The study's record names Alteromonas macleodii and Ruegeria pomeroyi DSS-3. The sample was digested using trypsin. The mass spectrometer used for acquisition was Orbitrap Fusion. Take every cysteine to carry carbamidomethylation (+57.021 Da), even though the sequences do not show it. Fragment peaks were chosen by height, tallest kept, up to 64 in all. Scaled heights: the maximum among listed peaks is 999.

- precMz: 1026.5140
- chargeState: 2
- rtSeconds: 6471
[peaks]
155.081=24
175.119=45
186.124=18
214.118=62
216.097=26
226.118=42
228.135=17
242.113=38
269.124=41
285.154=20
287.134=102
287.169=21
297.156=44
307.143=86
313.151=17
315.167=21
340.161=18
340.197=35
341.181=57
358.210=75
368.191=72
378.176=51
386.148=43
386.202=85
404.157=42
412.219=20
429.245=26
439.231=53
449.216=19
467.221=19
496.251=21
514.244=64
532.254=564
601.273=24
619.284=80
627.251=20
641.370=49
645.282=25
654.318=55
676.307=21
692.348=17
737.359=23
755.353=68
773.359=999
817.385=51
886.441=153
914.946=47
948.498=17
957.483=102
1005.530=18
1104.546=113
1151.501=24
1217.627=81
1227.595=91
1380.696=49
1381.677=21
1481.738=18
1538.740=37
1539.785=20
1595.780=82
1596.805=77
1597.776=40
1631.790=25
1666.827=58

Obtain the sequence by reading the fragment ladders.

The uncharged mass of the precursor at m/z 1026.5140 (2+) is 2051.013 Da.

From a start of water plus a proton (19.018), the y ions read from the C-terminal end:
y2 307.143: +288.125 = a gap that may be C(+57.02) + K (this step gives no order)
y3 378.176: +71.033 = A
y5 532.254: +154.078 = a gap that may be G + P (this step gives no order)
y6 619.284: +87.030 = S
y7 676.307: +57.023 = G
y8 773.359: +97.052 = P
y9 886.441: +113.082 = L/I
y10 957.483: +71.042 = A
y11 1104.546: +147.063 = F
y12 1217.627: +113.081 = L/I
y13 1380.696: +163.069 = Y
y14 1481.738: +101.042 = T
y ion 1595.780: +114.042 = tentatively N, or G + G
y ion 1666.827: +71.047 = A
MH+ - last y ion: 385.19 = an unassigned stretch

The b ions, taken from the N-terminus, build up from a proton (1.007):
b ion 287.134: +286.127 = an unassigned stretch
b ion 386.202: +99.068 = V

Putting the steps together: (286.127 Da)VA(114.042 Da)TYLFALPGS(154.078 Da)A(288.125 Da). This is not a full sequence. Read L as L or I.

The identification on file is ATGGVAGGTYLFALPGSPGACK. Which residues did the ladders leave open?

286.127 = ATGG (calculated 286.128)
114.042 = GG (calculated 114.043)
154.078 = PG (calculated 154.074)
288.125 = C[Carbamidomethyl]K (calculated 288.126)
Its calculated mass is 2051.015 Da, and the precursor gives 2051.013.

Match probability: 99%
Ions assigned: 155.08 -> b2-H2O, 214.12 -> internal-GGV, 216.10 -> internal-TGG, 226.12 -> internal-PGA, 228.14 -> internal-GVA, 242.11 -> internal-PGS, 269.12 -> b4-H2O, 285.15 -> internal-GGVA, 287.13 -> b4, 307.14 -> y2, 313.15 -> internal-SPGA, 315.17 -> internal-TGGV, 358.21 -> a5, 368.19 -> b5-H2O, 378.18 -> y3, 386.15 -> internal-PGAC, 386.20 -> b5, 439.23 -> b6-H2O, 467.22 -> internal-PGSPGA, 496.25 -> b7-H2O, 532.25 -> y5, 601.27 -> y6-H2O, 619.28 -> y6, 654.32 -> b9-H2O, 676.31 -> y7, 755.35 -> y8-H2O, 773.36 -> y8, 817.39 -> b10-H2O, 886.44 -> y9, 957.48 -> y10, 1104.55 -> y11, 1217.63 -> y12, 1380.70 -> y13, 1481.74 -> y14, 1595.78 -> y16, 1666.83 -> y17